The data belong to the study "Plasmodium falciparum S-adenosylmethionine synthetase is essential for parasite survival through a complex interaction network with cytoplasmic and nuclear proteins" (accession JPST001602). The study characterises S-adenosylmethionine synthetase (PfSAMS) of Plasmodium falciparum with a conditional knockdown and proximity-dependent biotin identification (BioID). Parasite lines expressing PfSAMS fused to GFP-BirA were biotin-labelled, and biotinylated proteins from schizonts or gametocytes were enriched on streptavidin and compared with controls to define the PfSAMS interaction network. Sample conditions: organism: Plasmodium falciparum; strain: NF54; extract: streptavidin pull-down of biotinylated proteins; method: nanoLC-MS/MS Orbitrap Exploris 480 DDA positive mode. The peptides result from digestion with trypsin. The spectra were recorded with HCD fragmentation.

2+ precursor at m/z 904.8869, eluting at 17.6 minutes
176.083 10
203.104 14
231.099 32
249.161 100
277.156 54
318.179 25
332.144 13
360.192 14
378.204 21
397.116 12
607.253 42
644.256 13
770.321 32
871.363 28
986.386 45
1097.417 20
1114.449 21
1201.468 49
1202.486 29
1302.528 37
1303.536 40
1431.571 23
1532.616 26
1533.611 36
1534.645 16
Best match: IYTETSQDTYC[+57.0215]EGNK (confidence 99%)
Elemental formula: C75H113N19O31S
Theoretical neutral mass: 1807.7571 Da
Share of listed intensity explained: 89%
Cleavages seen: 10 of 14
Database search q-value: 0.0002
Order not fixed by the main ion series: I1-Y2, C11-E12, G13-K15
Peak annotations:
176.083 10 none
203.104 14 int TE-CO
231.099 32 int TE
249.161 100 a(2)
277.156 54 b(2)
318.179 25 y(3)
332.144 13 int TET
360.192 14 b(3)-H2O
378.204 21 b(3)
397.116 12 none
607.253 42 y(5)
644.256 13 none
770.321 32 y(6)
871.363 28 y(7)
986.386 45 y(8)
1097.417 20 y(9)-NH3
1114.449 21 y(9)
1201.468 49 y(10)
1202.486 29 none
1302.528 37 y(11)
1303.536 40 y(11) isotope
1431.571 23 y(12)
1532.616 26 y(13)
1533.611 36 y(13) isotope
1534.645 16 none